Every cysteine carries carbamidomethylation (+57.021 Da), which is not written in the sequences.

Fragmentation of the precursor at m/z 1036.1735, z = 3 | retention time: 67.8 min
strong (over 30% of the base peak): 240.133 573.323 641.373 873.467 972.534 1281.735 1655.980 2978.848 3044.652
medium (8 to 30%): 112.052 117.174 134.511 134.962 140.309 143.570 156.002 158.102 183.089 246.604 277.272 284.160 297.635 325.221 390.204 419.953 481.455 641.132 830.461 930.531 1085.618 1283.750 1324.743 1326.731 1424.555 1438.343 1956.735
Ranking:
  NDAGMQECYATLSVLEPAAIVEK(+43.01)PESIK	doubtful
Fragment annotation: internal PAA at 240.133; y(5) at 573.323; y(7) at 873.467; y(8) at 972.534; y(9) at 1085.618; y(12) at 1324.743; b(13)-NH3 at 1424.555

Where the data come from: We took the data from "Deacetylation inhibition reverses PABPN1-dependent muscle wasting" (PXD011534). Taxon: Mus musculus. Conditions of this sample: genotype: PABPN1 knockdown (shRNA); extract: acetyl-lysine peptide enrichment. Enzyme used for proteolysis: trypsin. Acquired on Q Exactive.